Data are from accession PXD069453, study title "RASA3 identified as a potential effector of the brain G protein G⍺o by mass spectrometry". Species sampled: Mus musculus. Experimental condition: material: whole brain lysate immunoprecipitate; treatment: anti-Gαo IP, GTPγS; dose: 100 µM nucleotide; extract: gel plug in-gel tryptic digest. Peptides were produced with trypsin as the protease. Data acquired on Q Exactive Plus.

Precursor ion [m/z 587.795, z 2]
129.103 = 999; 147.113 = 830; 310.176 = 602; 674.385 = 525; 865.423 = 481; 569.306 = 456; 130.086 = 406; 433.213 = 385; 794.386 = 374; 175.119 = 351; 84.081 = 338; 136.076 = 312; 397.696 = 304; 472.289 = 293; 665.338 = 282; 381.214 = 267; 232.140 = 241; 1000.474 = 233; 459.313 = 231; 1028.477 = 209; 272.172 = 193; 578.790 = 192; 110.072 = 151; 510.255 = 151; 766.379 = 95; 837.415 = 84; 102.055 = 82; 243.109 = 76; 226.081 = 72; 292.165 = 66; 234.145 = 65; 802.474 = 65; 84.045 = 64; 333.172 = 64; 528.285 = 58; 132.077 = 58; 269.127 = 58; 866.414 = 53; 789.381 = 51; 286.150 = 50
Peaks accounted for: 84.045 E-H2O immonium | 84.081 K-NH3 immonium | 102.055 a1 | 110.072 H immonium | 129.103 y1-H2O | 130.086 y1-NH3 | 136.076 Y immonium | 147.113 y1 | 269.127 b2-NH3 | 286.150 b2 | 292.165 y2-H2O | 310.176 y2 | 333.172 b5(2+) | 381.214 y3 | 397.696 b6(2+) | 433.213 b7(2+) | 510.255 y4 | 528.285 b4 | 578.790 p-H2O(2+) | 665.338 b5 | 794.386 b6 | 865.423 b7 | 1028.477 b8
Candidate peptides:
  ERELHEAYK: 0.98
Chemical formula: C51H79N15O17
Theoretical neutral mass: 1173.5778 Da
Cleavages seen: 6 of 8
Protein match: LIM and calponin homology domains-containing protein 1 (Limch1, Q3UH68)
Residues: 423-431
Species: Mus musculus